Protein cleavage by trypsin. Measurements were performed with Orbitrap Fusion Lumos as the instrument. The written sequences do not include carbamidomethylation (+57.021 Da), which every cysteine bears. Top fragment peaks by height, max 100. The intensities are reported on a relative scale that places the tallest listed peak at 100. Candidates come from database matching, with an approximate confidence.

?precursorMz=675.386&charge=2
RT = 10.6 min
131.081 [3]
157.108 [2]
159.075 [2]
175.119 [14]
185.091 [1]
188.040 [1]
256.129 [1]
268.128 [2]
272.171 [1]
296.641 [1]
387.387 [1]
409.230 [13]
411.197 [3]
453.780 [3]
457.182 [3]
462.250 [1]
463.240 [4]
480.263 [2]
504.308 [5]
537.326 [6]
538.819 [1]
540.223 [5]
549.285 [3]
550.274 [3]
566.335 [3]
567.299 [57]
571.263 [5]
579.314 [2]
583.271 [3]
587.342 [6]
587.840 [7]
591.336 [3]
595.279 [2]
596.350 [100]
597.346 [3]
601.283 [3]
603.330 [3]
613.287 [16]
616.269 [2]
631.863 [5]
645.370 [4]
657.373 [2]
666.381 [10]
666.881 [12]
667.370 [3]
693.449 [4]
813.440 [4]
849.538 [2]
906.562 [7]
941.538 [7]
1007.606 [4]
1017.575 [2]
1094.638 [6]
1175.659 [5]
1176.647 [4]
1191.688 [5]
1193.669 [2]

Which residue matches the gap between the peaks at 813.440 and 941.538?
Gap 128.098: lysine (K), residue mass 128.095.

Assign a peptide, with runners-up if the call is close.
SAPSTGGVK(me2)KPHR
Chance of being right: 90%
Runners-up: none in contention

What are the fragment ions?
131.081 is a2+ | 157.108 is y1-H2O+ | 159.075 is b2+ | 175.119 is y1+ | 185.091 is int. PS | 256.129 is b3+ | 409.230 is y3+ | 453.780 is y8++ | 504.308 is y9++ | 537.326 is y4+ | 538.819 is y10-H2O++ | 579.314 is b12-H2O++ | 587.342 is y11-H2O++ | 587.840 is y11-NH3++ | 596.350 is y11++ | 631.863 is y12++ | 666.381 is parent-H2O++ | 666.881 is parent-H2O++ isotope | 693.449 is y5+ | 813.440 is b9+ | 849.538 is y7+ | 906.562 is y8+ | 941.538 is b10+ | 1007.606 is y9+ | 1094.638 is y10+ | 1175.659 is b12+ | 1191.688 is y11+

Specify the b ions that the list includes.
b2, b3, b9, b10 and b12.

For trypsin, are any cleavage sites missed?
None present.